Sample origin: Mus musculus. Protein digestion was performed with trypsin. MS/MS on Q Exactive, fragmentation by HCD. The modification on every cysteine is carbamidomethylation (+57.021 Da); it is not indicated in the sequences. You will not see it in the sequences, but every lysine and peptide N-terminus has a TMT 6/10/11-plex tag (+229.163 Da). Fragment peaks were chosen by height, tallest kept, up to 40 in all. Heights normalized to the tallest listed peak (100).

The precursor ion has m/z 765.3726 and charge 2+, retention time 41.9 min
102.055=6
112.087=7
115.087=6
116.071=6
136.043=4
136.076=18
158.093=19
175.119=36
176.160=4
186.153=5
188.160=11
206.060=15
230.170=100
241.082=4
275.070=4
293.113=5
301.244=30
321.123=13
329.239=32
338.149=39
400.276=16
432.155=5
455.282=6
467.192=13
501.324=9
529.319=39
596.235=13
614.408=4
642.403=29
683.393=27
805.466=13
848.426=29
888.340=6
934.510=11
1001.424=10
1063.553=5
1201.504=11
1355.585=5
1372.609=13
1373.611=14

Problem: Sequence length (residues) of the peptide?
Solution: The peptide has 10 residues.

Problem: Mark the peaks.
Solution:
175.119,y1 +R
338.149,y2 +M[Dioxidation]
467.192,y3 +E
596.235,y4 +E
888.340,y6 +YE
1001.424,y7 +L
1201.504,y9 +AE
329.239,b1 +V
400.276,b2 +A
529.319,b3 +E
642.403,b4 +L
805.466,b5 +Y
934.510,b6 +E
1063.553,b7 +E
158.093,y1-NH3
321.123,y2-NH3
301.244,a1
501.324,a3
614.408,a4
293.113,YE internal
102.055,imm(E)
112.087,imm(R-NH3)
136.076,imm(Y)
230.170,cleaved tag

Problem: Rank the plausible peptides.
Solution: VAELYEEEM[Dioxidation]R (fairly confident)

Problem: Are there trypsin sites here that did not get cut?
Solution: No.